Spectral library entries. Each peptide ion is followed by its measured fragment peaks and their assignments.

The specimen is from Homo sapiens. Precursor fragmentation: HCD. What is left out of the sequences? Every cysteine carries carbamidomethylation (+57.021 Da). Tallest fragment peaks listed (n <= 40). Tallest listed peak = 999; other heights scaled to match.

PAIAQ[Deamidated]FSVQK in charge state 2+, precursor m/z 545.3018
110.999: 20 / 111.008: 42 / 120.081: 50 imm. F / 129.102: 250 y1-H2O
130.086: 50 y1-NH3 / 136.076: 75 / 141.102: 603 a2 / 144.286: 22
147.113: 82 y1 / 157.134: 33 / 157.860: 24 / 169.097: 999 b2
181.097: 27 / 201.086: 30 int AQ[Deamidated] / 201.124: 36 / 211.106: 28
217.134: 29 / 240.133: 54 / 258.145: 194 y2-NH3 / 258.171: 28
275.171: 72 y2 / 282.181: 197 b3 / 316.162: 38 / 337.480: 40
342.303: 37 / 353.217: 77 b4 / 374.240: 38 y3 / 449.430: 45
461.269: 55 y4 / 462.257: 60 / 533.269: 56 / 608.335: 44 y5
609.327: 143 / 737.379: 151 y6 / 808.419: 526 y7 / 921.506: 309 y8
992.541: 185 y9
ID confidence: 99%

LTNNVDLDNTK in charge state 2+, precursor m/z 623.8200
100.112: 125 / 110.071: 178 / 120.081: 132 / 129.102: 241 y1-H2O
130.086: 112 y1-NH3 / 136.075: 169 / 141.102: 212 / 142.122: 206
147.113: 183 y1 / 156.138: 107 / 158.117: 116 / 165.091: 116
169.097: 306 / 169.132: 220 / 175.118: 143 / 182.117: 184
185.164: 101 / 187.144: 421 a2 / 197.128: 249 b2-H2O / 200.127: 370
215.138: 286 b2 / 216.097: 137 / 218.138: 999 / 229.092: 159
268.165: 207 / 362.202: 217 y3 / 477.228: 161 y4 / 504.282: 115
555.264: 126 / 590.314: 302 y5 / 661.231: 135 / 705.339: 830 y6
768.371: 98 / 804.409: 249 y7 / 863.290: 377 / 918.449: 208 y8
976.377: 338 / 1032.488: 328 y9 / 1033.504: 159 / 1075.434: 113
ID confidence: 90%